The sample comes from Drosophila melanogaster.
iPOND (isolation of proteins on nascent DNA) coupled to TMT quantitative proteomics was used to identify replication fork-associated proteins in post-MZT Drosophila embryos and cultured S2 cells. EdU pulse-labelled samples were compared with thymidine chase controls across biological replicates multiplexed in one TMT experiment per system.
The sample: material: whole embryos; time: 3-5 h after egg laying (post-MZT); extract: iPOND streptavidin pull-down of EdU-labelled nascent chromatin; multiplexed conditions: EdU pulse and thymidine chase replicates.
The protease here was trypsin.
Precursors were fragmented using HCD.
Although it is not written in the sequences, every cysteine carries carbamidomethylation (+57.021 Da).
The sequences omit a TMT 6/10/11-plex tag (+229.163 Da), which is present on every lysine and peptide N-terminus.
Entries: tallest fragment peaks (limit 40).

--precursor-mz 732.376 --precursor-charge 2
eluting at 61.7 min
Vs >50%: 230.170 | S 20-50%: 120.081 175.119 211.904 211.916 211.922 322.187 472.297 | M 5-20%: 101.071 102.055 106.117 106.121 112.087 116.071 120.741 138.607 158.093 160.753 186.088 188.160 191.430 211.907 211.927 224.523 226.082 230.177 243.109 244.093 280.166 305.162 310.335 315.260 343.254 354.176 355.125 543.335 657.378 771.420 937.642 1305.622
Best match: IEANNQNEFR (near certain)
PTMs: only the fixed ones; Intensity explained: 53%; Backbone bonds with an ion: 7 of 9; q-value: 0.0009; Source protein: Telomere-associated protein RIF1 (Rif1, Q9XZ34); Residues: 441-450; Stretches of unproven order: Q6-E8
Peaks accounted for:
230.170  whole tag
175.119  y1
472.297  b2
120.081  immonium F
322.187  y2
315.260  a1
543.335  b3
657.378  b4
343.254  b1
158.093  y1-NH3
112.087  immonium R-NH3
101.071  immonium Q
771.420  b5
305.162  y2-NH3
102.055  immonium E